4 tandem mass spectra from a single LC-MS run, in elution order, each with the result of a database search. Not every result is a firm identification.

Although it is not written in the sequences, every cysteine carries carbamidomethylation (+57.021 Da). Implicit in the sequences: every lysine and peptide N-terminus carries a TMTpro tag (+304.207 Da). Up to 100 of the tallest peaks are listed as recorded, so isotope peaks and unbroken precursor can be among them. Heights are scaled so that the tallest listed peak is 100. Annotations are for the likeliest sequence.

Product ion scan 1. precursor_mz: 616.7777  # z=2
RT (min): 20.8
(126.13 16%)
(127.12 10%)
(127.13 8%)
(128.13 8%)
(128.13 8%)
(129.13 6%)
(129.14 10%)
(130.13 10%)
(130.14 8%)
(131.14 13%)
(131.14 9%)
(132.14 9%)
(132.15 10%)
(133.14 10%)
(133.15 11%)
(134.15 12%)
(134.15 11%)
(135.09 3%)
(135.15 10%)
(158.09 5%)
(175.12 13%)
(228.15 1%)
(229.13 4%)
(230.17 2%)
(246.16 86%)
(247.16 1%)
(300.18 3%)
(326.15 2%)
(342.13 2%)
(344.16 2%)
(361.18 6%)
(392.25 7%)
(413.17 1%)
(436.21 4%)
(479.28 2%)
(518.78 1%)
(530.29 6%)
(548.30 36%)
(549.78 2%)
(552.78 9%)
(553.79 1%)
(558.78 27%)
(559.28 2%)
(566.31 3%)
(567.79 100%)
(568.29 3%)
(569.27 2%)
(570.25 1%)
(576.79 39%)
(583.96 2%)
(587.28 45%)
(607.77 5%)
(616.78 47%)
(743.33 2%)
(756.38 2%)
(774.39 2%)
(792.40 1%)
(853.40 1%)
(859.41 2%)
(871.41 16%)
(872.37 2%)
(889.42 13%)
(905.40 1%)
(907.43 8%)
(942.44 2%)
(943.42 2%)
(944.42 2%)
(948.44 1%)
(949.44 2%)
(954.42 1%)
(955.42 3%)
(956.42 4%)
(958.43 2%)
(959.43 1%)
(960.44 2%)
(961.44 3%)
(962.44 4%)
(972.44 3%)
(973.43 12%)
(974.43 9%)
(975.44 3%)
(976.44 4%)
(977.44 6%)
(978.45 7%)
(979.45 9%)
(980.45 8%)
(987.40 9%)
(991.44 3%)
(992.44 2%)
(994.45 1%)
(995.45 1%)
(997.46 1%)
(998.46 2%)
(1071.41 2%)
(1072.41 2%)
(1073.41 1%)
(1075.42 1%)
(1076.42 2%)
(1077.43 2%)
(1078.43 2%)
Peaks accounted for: y1 +R 175.12, y2 +A 246.16, y3 +D 361.18, y5 +PE 587.28, b1 +S 392.25, b2 +S 479.28, b4 +S[Phospho]P 743.33, b5 +E 872.37, b6 +D 987.40, y1-17 158.09, y2-18 228.15, y2-17 229.13, y3-17 344.16, y5-18 569.27, y5-17 570.25, b3-98 548.30, b5-98 774.39, b6-98 889.42, parent-98(2+) 567.79, parent-18(2+) 607.77, parent(2+) 616.78, int PED 342.13, int PEDA 413.17, reporter 126.13, reporter 127.12, reporter 127.13, reporter 128.13, reporter 128.13, reporter 129.13, reporter 129.14, reporter 130.13, reporter 130.14, reporter 131.14, reporter 131.14, reporter 132.14, reporter 132.15, reporter 133.14, reporter 133.15, reporter 134.15, reporter 134.15, reporter 135.15, y2 13C 247.16, parent-98(2+) 13C 568.29
Candidate: SSS[Phospho]PEDAR
Estimated probability: 0.99
Competing matches: none found
Precursor error: +0.2 ppm
Intensity explained: 70%
Observed mass: 1231.541 Da

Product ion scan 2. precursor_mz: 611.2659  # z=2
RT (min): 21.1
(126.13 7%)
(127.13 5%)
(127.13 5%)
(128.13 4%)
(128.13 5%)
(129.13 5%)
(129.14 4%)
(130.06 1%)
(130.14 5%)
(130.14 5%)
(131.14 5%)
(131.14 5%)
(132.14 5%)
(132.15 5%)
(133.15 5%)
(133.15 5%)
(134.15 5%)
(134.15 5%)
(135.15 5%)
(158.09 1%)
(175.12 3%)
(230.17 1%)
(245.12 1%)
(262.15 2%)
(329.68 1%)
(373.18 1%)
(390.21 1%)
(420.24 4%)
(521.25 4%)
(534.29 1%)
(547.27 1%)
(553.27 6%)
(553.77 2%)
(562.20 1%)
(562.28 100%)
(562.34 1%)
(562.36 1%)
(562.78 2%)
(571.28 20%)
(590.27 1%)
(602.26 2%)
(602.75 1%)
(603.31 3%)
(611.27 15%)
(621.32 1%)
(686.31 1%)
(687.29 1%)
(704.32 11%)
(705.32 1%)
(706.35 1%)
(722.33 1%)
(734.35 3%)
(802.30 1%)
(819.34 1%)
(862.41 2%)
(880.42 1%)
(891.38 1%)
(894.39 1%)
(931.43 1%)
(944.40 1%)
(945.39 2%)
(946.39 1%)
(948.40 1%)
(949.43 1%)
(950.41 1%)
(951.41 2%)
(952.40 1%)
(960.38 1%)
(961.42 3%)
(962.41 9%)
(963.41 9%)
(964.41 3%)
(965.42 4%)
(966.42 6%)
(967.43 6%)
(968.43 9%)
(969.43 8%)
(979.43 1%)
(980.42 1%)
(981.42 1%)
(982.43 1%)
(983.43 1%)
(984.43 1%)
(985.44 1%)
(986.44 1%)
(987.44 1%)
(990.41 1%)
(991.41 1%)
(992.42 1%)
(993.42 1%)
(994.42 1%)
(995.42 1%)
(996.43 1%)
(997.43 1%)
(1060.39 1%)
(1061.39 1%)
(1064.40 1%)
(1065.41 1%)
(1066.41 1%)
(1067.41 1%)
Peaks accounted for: y1 +R 175.12, y2 +S 262.15, y3 +Q 390.21, y4 +M 521.25, b1 +D 420.24, b2 +N 534.29, b5 +S[Phospho]MQ 960.38, y1-17 158.09, y2-17 245.12, y3-17 373.18, y5-98 590.27, y6-98 704.32, b3-98 603.31, b4-98 734.35, b5-98 862.41, parent-98(2+) 562.28, parent-18(2+) 602.26, parent-17(2+) 602.75, parent(2+) 611.27, reporter 126.13, reporter 127.13, reporter 127.13, reporter 128.13, reporter 128.13, reporter 129.13, reporter 129.14, reporter 130.14, reporter 130.14, reporter 131.14, reporter 131.14, reporter 132.14, reporter 132.15, reporter 133.15, reporter 133.15, reporter 134.15, reporter 134.15, reporter 135.15, parent-98(2+) 13C 562.78, y6-98 13C 705.32
Candidate: DNS[Phospho]MQSR
Estimated probability: 0.99
Competing matches: none found
Precursor error: -0.7 ppm
Intensity explained: 67%
Observed mass: 1220.517 Da

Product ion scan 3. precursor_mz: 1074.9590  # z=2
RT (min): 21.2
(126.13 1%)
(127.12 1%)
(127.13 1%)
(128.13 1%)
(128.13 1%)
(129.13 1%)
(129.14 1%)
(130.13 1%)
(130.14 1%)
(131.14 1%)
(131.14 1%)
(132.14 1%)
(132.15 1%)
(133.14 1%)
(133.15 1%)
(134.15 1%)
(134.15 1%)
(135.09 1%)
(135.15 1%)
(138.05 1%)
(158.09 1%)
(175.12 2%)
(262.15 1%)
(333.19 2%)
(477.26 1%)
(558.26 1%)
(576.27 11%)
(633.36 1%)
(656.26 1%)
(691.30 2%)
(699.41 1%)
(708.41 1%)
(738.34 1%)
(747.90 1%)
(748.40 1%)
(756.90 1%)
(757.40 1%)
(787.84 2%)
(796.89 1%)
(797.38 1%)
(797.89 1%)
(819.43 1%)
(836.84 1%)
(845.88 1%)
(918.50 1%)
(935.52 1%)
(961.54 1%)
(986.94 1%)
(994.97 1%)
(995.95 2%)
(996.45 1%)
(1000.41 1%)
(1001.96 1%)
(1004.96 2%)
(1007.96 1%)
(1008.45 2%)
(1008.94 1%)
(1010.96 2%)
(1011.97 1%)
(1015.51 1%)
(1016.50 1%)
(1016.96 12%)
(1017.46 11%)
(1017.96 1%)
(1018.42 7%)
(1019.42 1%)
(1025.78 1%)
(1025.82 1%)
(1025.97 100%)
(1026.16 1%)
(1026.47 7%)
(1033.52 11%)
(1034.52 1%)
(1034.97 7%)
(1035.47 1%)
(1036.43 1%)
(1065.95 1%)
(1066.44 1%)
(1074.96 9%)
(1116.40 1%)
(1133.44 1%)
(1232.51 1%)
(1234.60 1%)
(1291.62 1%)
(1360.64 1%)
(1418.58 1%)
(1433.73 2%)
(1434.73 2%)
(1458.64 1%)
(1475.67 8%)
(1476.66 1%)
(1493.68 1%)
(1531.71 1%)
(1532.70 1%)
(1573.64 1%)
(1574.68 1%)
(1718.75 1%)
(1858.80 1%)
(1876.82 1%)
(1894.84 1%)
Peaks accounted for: y1 +R 175.12, y2 +S 262.15, y3 +A 333.19, y6 +GGE 576.27, y7 +D 691.30, y11 1116.40, b2 +GD 477.26, b3 +R 633.36, b5 +GE 819.43, b6 +V 918.50, b7 +D 1033.52, b9 +SN 1234.60, b10 +G 1291.62, b12 +S[Phospho]D 1573.64, y1-17 158.09, y6-18 558.26, y11-98 1018.42, y12-98 1133.44, y13-98 1232.51, y15-98 1418.58, y16-98 1574.68, y16-98(2+) 787.84, b7-18 1015.51, b7-17 1016.50, b11-98 1360.64, b12-98 1475.67, b12-98(2+) 738.34, b15-98 1718.75, b17-98 1876.82, parent-98(2+) 1025.97, parent-18(2+) 1065.95, parent-17(2+) 1066.44, parent(2+) 1074.96, reporter 126.13, reporter 127.12, reporter 127.13, reporter 128.13, reporter 128.13, reporter 129.13, reporter 129.14, reporter 130.13, reporter 130.14, reporter 131.14, reporter 131.14, reporter 132.14, reporter 132.15, reporter 133.14, reporter 133.15, reporter 134.15, reporter 134.15, reporter 135.15, y11-98 13C 1019.42, parent-98(2+) 13C 1026.47, b7 13C 1034.52, b12-98 13C 1476.66
Candidate: GDRGEVDSNGS[Phospho]DGGEASR
Estimated probability: 0.60
Competing matches: GDRGEVDS[Phospho]NGSDGGEASR (confidence 0.40)
Observed mass: 2147.903 Da

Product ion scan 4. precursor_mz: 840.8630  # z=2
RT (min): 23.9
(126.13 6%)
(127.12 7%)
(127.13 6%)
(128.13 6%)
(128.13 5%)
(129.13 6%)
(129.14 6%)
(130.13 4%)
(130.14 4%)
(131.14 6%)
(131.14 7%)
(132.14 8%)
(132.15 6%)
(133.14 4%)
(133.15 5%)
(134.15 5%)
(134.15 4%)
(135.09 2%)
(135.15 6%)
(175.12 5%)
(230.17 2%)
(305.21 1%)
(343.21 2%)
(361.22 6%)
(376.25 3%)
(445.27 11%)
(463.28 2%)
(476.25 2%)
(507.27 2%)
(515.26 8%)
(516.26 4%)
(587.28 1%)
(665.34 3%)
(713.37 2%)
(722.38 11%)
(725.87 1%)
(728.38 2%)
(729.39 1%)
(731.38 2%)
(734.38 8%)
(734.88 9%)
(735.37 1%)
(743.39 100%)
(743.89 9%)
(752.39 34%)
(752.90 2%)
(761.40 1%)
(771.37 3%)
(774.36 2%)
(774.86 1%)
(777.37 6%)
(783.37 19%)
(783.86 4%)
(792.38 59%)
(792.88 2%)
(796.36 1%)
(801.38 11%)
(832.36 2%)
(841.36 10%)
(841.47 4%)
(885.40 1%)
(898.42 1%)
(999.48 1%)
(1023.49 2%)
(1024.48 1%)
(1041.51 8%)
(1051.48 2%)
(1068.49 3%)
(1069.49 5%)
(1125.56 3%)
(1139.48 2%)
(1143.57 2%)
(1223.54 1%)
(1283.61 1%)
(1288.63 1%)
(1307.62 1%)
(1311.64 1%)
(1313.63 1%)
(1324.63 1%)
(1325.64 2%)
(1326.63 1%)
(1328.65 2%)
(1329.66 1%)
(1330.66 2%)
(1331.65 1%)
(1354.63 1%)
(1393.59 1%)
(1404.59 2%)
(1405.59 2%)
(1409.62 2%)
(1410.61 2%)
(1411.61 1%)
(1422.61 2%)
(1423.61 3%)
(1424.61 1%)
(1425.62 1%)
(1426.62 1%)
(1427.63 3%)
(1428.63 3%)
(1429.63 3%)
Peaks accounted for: y1 +R 175.12, y4 +PNE 515.26, b2 +SD 507.27, b4 +NN 735.37, b5 +Y 898.42, b7-98 1068.49, tag ion 305.21, reporter 126.13, reporter 127.12, reporter 127.13, reporter 128.13, reporter 128.13, reporter 129.13, reporter 129.14, reporter 130.13, reporter 130.14, reporter 131.14, reporter 131.14, reporter 132.14, reporter 132.15, reporter 133.14, reporter 133.15, reporter 134.15, reporter 134.15, reporter 135.15, y4 13C 516.26
Candidate: SDNNYST[Phospho]PNER
Estimated probability: 0.60
Competing matches: SDNNYS[Phospho]TPNER (confidence 0.30)
Observed mass: 1679.711 Da

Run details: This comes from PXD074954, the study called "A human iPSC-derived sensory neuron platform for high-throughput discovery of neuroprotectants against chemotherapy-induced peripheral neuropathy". Sample origin: Homo sapiens. enzyme=trypsin. Fragmentation was carried out by HCD, with Orbitrap Ascend as the instrument.